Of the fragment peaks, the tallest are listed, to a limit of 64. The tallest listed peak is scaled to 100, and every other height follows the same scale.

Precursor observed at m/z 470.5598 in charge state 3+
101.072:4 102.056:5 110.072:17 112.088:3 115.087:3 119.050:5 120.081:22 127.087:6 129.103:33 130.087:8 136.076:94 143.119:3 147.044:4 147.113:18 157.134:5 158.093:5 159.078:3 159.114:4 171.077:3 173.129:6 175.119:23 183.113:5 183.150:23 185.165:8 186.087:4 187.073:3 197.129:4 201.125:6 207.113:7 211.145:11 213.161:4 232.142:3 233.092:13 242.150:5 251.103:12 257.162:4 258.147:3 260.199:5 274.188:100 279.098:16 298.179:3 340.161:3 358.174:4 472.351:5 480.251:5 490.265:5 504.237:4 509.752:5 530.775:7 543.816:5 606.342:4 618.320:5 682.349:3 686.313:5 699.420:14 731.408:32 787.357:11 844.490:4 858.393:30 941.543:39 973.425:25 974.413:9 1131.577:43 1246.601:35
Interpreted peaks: y1 +R (175.119) | y2 +V (274.188) | y4 +DD (504.237) | y8^2 (480.251) | y9^2 +T (530.775) | y10 +A (1131.577) | y11 +D (1246.601) | b2 +YD (279.098) | y1-NH3 (158.093) | y2-NH3 (257.162) | a2 (251.103) | internal TG (159.078) | internal DA (187.073) | immonium E (102.056) | immonium R-NH3 (112.088) | immonium Y (136.076)
Top candidate: YDATGERLDDVR, high
Calculated mass: 1408.6583 Da; Precursor error: -0.5 ppm; Share of listed intensity explained: 44%; Cleavages seen: 7 of 11; Precursor neutral mass: 1408.658 Da

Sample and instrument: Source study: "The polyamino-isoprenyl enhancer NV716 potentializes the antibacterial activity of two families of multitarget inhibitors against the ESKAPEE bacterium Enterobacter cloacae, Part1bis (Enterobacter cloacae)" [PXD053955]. Origin (species): Enterobacter cloacae. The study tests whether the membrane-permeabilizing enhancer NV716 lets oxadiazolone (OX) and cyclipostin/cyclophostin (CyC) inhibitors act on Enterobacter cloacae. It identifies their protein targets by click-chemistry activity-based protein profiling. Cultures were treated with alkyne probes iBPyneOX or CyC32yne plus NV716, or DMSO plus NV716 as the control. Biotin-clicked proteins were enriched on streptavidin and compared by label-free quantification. Peptides were produced with trypsin as the protease. Recorded on Q Exactive Plus. Charge deconvolution was applied to those fragments whose charge was readable.